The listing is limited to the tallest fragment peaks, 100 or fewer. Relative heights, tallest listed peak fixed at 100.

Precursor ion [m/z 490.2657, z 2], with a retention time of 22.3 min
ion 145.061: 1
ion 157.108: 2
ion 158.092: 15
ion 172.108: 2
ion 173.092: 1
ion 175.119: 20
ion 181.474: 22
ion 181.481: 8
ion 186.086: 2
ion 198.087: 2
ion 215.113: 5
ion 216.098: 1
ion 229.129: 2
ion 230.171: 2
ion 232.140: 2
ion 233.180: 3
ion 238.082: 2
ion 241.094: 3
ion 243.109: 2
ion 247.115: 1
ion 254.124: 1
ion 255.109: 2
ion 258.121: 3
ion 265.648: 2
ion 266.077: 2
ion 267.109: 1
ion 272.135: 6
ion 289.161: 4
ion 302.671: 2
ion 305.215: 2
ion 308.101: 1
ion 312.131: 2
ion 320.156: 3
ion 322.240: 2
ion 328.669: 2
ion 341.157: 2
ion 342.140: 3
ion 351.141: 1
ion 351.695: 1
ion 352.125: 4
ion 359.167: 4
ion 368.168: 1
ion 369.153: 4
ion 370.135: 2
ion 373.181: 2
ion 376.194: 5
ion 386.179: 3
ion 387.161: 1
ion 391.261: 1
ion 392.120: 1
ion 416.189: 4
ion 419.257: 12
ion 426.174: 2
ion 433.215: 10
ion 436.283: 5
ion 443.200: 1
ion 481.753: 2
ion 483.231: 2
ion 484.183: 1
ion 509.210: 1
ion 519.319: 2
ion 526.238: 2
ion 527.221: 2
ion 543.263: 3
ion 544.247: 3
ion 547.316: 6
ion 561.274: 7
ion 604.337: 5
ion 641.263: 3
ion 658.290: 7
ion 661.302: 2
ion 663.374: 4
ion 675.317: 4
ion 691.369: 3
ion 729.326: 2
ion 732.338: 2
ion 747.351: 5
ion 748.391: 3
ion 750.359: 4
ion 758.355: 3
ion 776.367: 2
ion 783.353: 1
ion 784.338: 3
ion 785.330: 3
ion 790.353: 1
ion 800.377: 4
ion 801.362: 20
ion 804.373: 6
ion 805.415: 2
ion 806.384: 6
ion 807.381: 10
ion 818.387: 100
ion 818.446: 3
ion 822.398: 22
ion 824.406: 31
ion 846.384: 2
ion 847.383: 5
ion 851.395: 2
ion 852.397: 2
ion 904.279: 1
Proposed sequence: [+304.2071]-NQGSGGR
Reliability: 99%
Close rivals: nothing close
Modified residues: a TMTpro tag on the N-terminus | Theoretical neutral mass: 978.5167 Da | Bond coverage: 6 of 6 | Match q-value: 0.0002
Fragment ions:
y1-H2O 157.11
y1-NH3 158.09
y1 175.12
y2-NH3 215.11
y2 232.14
y3-NH3 272.14
y3 289.16
tag ion 305.22
y4-NH3 359.17
y4 376.19
a1 391.26
y5-NH3 416.19
b1 419.26
y5 433.22
parent-NH3 2+ 481.75
a2 519.32
y6-H2O 543.26
y6-NH3 544.25
b2 547.32
y6 561.27
b3 604.34
a4 663.37
b4 691.37
b5 748.39
b6 805.42

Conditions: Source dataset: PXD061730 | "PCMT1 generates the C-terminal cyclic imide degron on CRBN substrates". Organisms in this study: Homo sapiens and Mus musculus. Sample details: run type: fraction series; material: hippocampus; tmt channels: wild type and Crbn knockout mice (4 each); fraction: 10. Protein cleavage by trypsin. The mass spectrometer used was Orbitrap Eclipse, with HCD as the fragmentation method.